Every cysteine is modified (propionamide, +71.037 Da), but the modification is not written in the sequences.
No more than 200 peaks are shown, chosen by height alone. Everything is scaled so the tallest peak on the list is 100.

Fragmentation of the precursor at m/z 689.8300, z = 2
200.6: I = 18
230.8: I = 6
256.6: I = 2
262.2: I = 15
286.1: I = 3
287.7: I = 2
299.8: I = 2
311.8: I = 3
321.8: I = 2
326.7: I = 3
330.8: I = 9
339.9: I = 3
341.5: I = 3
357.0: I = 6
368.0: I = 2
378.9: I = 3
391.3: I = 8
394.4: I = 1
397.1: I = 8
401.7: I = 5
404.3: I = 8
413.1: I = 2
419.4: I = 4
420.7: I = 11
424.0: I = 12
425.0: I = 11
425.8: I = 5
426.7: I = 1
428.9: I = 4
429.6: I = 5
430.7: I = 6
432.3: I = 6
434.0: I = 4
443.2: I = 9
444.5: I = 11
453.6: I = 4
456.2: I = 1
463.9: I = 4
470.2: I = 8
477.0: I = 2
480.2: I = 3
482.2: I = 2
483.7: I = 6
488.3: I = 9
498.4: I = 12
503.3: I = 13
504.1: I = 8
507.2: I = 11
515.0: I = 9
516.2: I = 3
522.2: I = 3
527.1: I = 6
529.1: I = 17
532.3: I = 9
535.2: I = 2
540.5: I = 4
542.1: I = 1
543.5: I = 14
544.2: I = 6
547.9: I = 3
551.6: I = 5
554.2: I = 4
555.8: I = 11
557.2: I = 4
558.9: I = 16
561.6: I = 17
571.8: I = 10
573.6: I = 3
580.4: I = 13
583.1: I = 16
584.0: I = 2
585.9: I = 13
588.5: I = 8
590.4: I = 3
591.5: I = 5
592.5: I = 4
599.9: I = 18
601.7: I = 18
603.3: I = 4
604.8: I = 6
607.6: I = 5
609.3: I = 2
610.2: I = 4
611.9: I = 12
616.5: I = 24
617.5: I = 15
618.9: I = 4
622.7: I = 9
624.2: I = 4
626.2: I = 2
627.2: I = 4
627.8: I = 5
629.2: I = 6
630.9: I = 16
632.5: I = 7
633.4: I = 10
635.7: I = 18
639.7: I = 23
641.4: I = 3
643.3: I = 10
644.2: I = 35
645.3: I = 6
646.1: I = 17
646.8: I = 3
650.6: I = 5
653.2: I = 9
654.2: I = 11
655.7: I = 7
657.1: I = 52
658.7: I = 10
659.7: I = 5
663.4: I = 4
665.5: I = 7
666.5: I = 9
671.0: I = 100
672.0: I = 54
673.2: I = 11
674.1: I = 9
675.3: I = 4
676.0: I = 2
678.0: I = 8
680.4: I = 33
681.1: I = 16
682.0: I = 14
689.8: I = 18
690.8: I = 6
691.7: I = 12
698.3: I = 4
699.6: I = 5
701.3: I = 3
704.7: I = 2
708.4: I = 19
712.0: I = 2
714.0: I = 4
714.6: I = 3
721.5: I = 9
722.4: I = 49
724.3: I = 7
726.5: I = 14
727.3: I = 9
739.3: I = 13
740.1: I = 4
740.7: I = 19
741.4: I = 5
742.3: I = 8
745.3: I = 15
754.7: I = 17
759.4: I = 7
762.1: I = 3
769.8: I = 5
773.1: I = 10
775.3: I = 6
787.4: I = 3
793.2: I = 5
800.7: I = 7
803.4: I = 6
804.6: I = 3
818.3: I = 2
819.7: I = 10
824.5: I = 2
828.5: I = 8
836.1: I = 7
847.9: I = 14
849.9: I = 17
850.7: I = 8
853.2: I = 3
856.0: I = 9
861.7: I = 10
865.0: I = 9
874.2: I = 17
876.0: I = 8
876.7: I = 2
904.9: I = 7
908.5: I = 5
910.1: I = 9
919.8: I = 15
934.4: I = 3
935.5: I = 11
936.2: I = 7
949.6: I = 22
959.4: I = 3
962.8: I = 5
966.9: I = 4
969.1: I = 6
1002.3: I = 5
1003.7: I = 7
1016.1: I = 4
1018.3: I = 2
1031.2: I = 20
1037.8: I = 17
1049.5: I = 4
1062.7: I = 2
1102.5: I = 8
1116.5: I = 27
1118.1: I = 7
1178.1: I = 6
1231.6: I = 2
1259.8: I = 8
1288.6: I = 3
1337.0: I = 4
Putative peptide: AACIVGAGGGMGTSR
Probability correct: 0.80
Close rivals: SLEETNAELESR at M+1 (0.05)
The fragments do not clearly separate these candidates.
Measured neutral mass: 1377.645 Da
Peak labels (first sequence): 262.2 is y2, 529.1 is b5, 657.1 is b7, 680.4 is prec-H2O^2+, 722.4 is y8, 775.3 is y9-H2O, 793.2 is y9, 959.4 is b11

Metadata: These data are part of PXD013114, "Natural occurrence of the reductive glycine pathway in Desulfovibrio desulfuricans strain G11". Derived from Desulfovibrio falkowii. Recorded for this sample: strain: G11 (DSM 7057); material: cells; medium: heterotrophic (acetate/H2/CO2/sulphate); time: late exponential phase. Proteolytic enzyme: trypsin. Instrument used: LTQ Orbitrap. Fragmentation used: CID. Fragment m/z values are accurate only to about 0.5.